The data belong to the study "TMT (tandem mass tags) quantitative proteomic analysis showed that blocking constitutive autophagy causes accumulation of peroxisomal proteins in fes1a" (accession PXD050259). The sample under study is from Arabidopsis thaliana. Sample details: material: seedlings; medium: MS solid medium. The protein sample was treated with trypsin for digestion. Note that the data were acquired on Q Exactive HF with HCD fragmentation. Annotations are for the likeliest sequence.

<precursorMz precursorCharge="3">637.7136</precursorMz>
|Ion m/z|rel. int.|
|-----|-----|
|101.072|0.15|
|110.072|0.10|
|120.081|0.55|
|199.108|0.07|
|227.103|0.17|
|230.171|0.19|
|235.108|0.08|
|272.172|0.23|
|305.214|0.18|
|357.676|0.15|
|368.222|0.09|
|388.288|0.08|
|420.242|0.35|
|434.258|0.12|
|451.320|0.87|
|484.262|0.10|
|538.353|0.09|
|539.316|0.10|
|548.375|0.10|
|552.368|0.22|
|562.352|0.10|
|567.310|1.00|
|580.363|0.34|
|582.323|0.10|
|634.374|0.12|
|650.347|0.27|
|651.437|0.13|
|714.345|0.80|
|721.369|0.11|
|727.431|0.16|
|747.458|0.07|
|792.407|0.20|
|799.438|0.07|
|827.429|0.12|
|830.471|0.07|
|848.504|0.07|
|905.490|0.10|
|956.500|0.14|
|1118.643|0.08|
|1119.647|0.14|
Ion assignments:
| m/z | ion |
|---|---|
| 305.214 | intact tag |
| 434.258 | b1 |
| 451.320 | y1 |
| 552.368 | y2 |
| 634.374 | b3 |
| 651.437 | y3 |
| 747.458 | b4 |
| 848.504 | b5 |
Candidates, best first: {"[+304.2071]-ELSLTSPEVVTK[+304.2071]": 0.99}
Modified residues: a TMTpro tag on the N-terminus and a TMTpro tag on K12 | Formula: C73[13C]14H149N15[15N]4O27 | Calculated mass: 1910.1221 Da | Mass error: -1.7 ppm | Explained intensity: 22% | Bond coverage: 7 of 11 | Source protein: ERBB-3 BINDING PROTEIN 1 (EBP1, Q96327) | Protein positions: 11-22 | Neutral mass: 1910.119 Da | Order taken from the database: L2-S3, S6-V9